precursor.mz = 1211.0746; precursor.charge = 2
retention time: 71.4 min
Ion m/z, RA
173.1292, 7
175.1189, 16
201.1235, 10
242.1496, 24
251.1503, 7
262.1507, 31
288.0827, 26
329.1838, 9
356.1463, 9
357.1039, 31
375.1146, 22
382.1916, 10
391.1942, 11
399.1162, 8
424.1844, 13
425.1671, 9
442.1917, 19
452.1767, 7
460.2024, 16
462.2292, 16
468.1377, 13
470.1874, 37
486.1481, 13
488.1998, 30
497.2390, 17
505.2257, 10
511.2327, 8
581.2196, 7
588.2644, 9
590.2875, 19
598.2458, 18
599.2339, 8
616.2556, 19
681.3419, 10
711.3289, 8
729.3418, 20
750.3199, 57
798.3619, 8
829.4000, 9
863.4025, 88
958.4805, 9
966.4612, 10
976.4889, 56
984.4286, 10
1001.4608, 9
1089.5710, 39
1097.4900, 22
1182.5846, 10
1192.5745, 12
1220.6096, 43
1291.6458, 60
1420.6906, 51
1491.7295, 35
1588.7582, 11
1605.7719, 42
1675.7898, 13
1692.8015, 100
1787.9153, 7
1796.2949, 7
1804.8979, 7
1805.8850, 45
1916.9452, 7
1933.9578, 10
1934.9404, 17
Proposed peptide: N(deam)GDSLQLSNAEAMLILC(cam)QAESR
Confidence: almost certain
Mass error: +1.4 ppm
Bonds covered: 19 of 21
Protein match: Trafficking protein particle complex subunit 10 (TRAPPC10, P48553)
Taxon: Homo sapiens
Stretches of unproven order: N1-D3
Peak annotations: 175.1189 (y1), 262.1507 (y2), 391.1942 (y3), 462.2292 (y4), 590.2875 (y5), 750.3199 (y6), 863.4025 (y7), 976.4889 (y8), 1089.5710 (y9), 1220.6096 (y10), 1291.6458 (y11), 1420.6906 (y12), 1491.7295 (y13), 1605.7719 (y14), 1692.8015 (y15), 1805.8850 (y16), 1933.9578 (y17), 288.0827 (b3), 375.1146 (b4), 488.1998 (b5), 616.2556 (b6), 729.3418 (b7), 1001.4608 (b10), 958.4805 (y8-H2O), 1588.7582 (y14-NH3), 1675.7898 (y15-NH3), 357.1039 (b4-H2O), 470.1874 (b5-H2O), 598.2458 (b6-H2O), 599.2339 (b6-NH3), 711.3289 (b7-H2O), 798.3619 (b8-H2O), 984.4286 (b10-NH3), 460.2024 (a5), 588.2644 (a6), 173.1292 (int. SL-CO), 201.1235 (int. SL), 242.1496 (int. LQ), 329.1838 (int. SLQ)

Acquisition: This sample is of Homo sapiens origin. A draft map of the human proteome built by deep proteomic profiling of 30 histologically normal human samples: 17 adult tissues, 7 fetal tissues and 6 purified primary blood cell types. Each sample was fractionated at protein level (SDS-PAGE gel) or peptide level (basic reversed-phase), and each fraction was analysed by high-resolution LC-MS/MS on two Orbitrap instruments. Sample conditions: clinical group: histologically normal; time: adult; material: CD4+ T cells; extract: basic reversed-phase peptide fractionation; method: basic reversed-phase fractionation, LTQ Orbitrap Elite; fraction: 11. The sample was digested using trypsin. Acquired with HCD fragmentation.